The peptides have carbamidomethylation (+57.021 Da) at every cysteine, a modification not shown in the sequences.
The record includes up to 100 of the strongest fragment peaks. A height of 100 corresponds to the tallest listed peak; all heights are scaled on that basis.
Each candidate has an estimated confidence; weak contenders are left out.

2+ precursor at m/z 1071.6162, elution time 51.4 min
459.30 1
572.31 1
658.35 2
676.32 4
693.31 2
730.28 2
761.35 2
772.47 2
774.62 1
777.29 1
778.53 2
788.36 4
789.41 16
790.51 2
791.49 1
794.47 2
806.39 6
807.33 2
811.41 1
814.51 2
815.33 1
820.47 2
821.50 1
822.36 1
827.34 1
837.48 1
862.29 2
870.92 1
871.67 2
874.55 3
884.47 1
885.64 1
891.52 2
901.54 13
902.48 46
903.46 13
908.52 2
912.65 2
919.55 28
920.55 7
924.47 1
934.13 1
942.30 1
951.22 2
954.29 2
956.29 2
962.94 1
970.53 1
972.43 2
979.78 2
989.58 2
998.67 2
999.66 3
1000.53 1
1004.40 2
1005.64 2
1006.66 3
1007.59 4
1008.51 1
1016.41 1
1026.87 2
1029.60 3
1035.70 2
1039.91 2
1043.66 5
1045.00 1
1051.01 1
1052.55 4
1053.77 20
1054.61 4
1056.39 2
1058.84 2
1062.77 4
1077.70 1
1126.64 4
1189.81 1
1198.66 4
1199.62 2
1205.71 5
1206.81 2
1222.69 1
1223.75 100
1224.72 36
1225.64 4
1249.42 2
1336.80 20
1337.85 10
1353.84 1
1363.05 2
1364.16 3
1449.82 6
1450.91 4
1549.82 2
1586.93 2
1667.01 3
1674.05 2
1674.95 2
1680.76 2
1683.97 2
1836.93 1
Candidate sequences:
#1 QLGAVSHLLPPGTVEAIGIAAK [0.99]
Modified residues: none
Calculated mass: 2141.2208 Da
Mass error: -1.4 ppm
Matched intensity: 71%
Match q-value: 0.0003
Protein match: Uncharacterized protein (CHLRE_14g626350v5, A0A2K3CYC6)
Residues: 43-64
Precursor neutral mass: 2141.218 Da
What each peak is: 1223.75 is y13; 902.48 is b9-NH3; 1224.72 is y13 isotope; 919.55 is b9; 1336.80 is y14; 789.41 is b8-NH3; 903.46 is b9-NH3 isotope; 901.54 is b9-H2O; 1337.85 is y14 isotope; 920.55 is b9 isotope; 806.39 is b8; 1449.82 is y15; 1205.71 is y13-H2O; 1007.59 is y21++; 1062.77 is precursor-H2O++; 676.32 is b7-NH3; 1126.64 is y12; 788.36 is b8-H2O; 1450.91 is y15 isotope; 999.66 is b10-NH3; 1029.60 is y11; 1667.01 is b17-NH3; 790.51 is b8-NH3 isotope; 1586.93 is y16; 951.22 is y20++; 1674.05 is y17; 871.67 is y9; 807.33 is b8 isotope; 1674.95 is y17 isotope; 1206.81 is y13-H2O isotope; 1000.53 is b10-NH3 isotope

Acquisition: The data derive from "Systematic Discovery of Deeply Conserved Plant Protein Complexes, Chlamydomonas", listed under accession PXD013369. The sample material stems from Chlamydomonas reinhardtii. Co-fractionation mass spectrometry (CF-MS) of Chlamydomonas reinhardtii native protein extracts, used to find conserved plant protein complexes. Whole-organism extract of strain UTEX 90 was separated by size exclusion and by ion exchange chromatography. An attempted nuclear extract of the cell-wall-less strain UTEX 2337 was separated by size exclusion. Each fraction was analysed by LC-MS/MS. Experimental condition: run type: fraction series; material: whole cells; fraction: 50. Proteolytic enzyme: trypsin. Fragmentation technique: CID. Fragment masses are of low resolution, good to about 0.5 m/z.